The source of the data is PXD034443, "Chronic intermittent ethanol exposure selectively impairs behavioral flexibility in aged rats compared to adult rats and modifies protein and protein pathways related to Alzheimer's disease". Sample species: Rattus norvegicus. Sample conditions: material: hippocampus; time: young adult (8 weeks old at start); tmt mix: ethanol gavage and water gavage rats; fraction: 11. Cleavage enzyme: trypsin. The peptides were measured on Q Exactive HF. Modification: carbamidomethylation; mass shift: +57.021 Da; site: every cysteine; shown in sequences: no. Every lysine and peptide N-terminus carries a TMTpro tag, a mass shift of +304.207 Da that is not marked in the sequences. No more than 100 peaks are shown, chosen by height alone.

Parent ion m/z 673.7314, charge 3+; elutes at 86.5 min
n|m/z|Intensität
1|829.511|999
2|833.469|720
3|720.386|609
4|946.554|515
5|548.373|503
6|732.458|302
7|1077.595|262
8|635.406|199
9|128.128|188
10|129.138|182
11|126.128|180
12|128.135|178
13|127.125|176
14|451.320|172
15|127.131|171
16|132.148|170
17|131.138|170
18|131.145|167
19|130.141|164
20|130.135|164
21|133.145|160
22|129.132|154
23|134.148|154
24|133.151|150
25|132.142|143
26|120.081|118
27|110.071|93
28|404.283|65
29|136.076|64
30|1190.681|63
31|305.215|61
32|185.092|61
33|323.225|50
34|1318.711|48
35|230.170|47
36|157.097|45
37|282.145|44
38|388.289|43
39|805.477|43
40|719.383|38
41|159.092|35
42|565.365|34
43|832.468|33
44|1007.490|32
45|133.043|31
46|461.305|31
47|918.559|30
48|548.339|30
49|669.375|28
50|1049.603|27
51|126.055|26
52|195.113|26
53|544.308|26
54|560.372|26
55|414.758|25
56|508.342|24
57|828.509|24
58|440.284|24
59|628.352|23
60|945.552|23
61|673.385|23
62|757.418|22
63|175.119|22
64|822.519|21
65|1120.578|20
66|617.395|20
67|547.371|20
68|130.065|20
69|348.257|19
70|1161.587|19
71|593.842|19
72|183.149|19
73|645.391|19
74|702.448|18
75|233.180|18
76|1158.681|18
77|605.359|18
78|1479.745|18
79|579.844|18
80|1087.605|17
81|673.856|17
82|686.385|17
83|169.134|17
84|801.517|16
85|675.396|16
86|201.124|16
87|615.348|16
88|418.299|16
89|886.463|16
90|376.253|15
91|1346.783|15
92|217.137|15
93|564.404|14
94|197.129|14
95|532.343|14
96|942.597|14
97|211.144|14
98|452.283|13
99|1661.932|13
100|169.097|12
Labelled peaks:
* 451.320 = y1
* 548.373 = y2
* 635.406 = y3
* 732.458 = y4
* 829.511 = y5
* 942.597 = y6
* 404.283 = b1
* 461.305 = b2
* 548.339 = b3
* 605.359 = b4
* 720.386 = b5
* 833.469 = b6
* 946.554 = b7
* 1077.595 = b8
* 1190.681 = b9
* 617.395 = y3-H2O
* 805.477 = a6
* 918.559 = a7
* 1049.603 = a8
* 157.097 = int(PS-CO)
* 183.149 = int(LP-CO)
* 185.092 = int(PS)
* 195.113 = int(PP)
* 211.144 = int(LP)
* 282.145 = int(PPS)
* 305.215 = cleaved tag
* 126.128 = tag reporter
* 127.125 = tag reporter
* 127.131 = tag reporter
* 128.128 = tag reporter
* 128.135 = tag reporter
* 129.132 = tag reporter
* 129.138 = tag reporter
* 130.135 = tag reporter
* 130.141 = tag reporter
* 131.138 = tag reporter
* 131.145 = tag reporter
* 132.142 = tag reporter
* 132.148 = tag reporter
* 133.145 = tag reporter
* 133.151 = tag reporter
* 134.148 = tag reporter
Leading candidate: VGSGDILMLPPSPK
P(correct): 99%
Chemical formula: C79[13C]14H157N17[15N]4O25S
Calculated monoisotopic mass: 2018.1731 Da
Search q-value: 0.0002
Neutral mass: 2018.172 Da